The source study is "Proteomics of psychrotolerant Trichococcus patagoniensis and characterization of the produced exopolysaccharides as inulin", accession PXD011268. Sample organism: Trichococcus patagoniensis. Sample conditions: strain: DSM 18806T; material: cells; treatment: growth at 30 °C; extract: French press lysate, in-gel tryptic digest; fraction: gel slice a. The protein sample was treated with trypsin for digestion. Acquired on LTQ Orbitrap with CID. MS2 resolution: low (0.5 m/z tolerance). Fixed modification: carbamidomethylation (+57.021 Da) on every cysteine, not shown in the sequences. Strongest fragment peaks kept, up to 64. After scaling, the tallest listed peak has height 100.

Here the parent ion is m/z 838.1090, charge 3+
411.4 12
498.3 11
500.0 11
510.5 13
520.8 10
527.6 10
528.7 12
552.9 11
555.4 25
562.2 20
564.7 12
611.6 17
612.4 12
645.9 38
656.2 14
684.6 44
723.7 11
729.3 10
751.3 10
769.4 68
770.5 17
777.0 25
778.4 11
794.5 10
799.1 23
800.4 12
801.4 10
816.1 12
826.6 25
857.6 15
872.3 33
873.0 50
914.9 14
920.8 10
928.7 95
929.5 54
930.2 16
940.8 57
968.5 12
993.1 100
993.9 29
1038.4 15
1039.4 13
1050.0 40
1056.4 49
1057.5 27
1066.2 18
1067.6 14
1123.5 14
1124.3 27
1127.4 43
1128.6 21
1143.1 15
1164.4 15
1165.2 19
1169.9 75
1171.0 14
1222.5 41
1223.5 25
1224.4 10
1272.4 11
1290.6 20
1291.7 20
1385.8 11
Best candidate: ALTELKIPTVGVYAQEDEGSVHR 0.99
Mods: none
Molecular formula: C110H178N30O37
Intensity explained: 62%
Backbone bonds with an ion: 15 of 22
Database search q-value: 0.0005
Observed mass: 2511.305 Da
Order not shown by the fragments: A1-L2, T3-E4, P8-V10, Q15-E16, S20-H22
Peak labels:
* 993.1 = y18 2+
* 928.7 = y8 or y17 2+
* 1169.9 = b22 2+
* 769.4 = b7
* 1056.4 = y9
* 684.6 = b13-H2O 2+ or y6
* 1127.4 = y10
* 1222.5 = b12
* 1050.0 = y19 2+
* 645.9 = y11 2+
* 872.3 = y16 2+
* 1057.5 = y9 13C
* 1223.5 = b12 13C
* 777.0 = y21 3+
* 555.4 = y5
* 1128.6 = y10 13C
* 1291.7 = y11 13C
* 562.2 = b11 2+
* 1290.6 = y11
* 770.5 = b7 13C
* 1038.4 = y9-H2O
* 857.6 = b16 2+
* 1164.4 = y21 2+
* 656.2 = b6
* 1123.5 = b11
* 914.9 = b17 2+
* 1039.4 = y9-H2O 13C
* 498.3 = y4
* 1385.8 = b13
* 723.7 = y13 2+
* 729.3 = b14 2+